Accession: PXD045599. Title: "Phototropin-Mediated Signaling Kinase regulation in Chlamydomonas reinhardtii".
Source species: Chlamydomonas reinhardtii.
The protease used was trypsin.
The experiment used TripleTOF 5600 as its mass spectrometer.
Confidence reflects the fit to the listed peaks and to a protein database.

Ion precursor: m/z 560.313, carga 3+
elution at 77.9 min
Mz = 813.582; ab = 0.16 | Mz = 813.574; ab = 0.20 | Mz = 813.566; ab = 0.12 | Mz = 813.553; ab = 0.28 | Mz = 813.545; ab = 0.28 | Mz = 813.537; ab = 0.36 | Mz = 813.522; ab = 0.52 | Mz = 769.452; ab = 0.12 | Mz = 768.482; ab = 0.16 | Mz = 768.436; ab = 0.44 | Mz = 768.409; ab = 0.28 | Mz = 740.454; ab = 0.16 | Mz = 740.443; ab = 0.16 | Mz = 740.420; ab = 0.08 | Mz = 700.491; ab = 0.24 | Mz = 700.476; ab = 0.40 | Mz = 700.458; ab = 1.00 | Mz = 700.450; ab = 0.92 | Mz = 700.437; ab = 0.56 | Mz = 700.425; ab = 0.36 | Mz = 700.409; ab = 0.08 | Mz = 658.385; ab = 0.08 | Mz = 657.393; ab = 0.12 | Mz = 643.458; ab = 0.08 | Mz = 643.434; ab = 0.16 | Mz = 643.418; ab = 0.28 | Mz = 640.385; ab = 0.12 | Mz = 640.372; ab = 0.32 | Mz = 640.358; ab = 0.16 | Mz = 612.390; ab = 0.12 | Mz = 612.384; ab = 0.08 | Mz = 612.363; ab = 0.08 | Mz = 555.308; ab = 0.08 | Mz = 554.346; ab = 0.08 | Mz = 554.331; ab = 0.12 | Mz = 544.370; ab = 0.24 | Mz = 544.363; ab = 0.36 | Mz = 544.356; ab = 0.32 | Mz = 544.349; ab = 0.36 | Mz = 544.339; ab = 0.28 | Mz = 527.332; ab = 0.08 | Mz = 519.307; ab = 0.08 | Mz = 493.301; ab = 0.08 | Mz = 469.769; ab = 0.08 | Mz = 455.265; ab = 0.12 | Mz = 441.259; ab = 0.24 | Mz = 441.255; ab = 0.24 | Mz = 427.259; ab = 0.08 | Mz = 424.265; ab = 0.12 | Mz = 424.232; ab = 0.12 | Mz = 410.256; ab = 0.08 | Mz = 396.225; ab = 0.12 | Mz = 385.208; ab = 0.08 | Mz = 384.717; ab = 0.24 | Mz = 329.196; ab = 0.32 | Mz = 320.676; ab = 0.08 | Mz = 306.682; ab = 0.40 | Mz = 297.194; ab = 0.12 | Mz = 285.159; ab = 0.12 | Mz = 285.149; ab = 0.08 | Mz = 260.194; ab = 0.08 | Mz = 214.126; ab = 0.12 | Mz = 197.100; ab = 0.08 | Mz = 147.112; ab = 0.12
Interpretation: GRPLS(ph)FQIGVGQVIK (prob. 0.99)
Mods: phosphorylation on S5 | Formula: C73H124N21O22P | Calculated monoisotopic mass: 1677.8967 Da | Intensity explained: 25% | Cleavages seen: 8 of 14 | Protein match: peptidylprolyl isomerase (CHLRE_16g675550v5, A0A2K3CVF0) | Position in protein: 126-140 | Protein's organism: Chlamydomonas reinhardtii | Neutral mass: 1677.917 Da | Residues the ladder does not order: G1-R2, P3-L4, S5-Q7, G11-V13
Peak labels:
* 147.112 = y1
* 197.100 = b2-NH3
* 214.126 = b2
* 260.194 = y2
* 320.676 = b6-H3PO4^2
* 384.717 = b7-H3PO4^2
* 424.265 = b4
* 441.255 = b8-H3PO4^2
* 469.769 = b9-H3PO4^2
* 519.307 = b10-H3PO4^2
* 544.349 = y5
* 640.358 = b6-H3PO4
* 643.418 = y6
* 700.437 = y7
* 768.409 = b7-H3PO4
* 813.522 = y8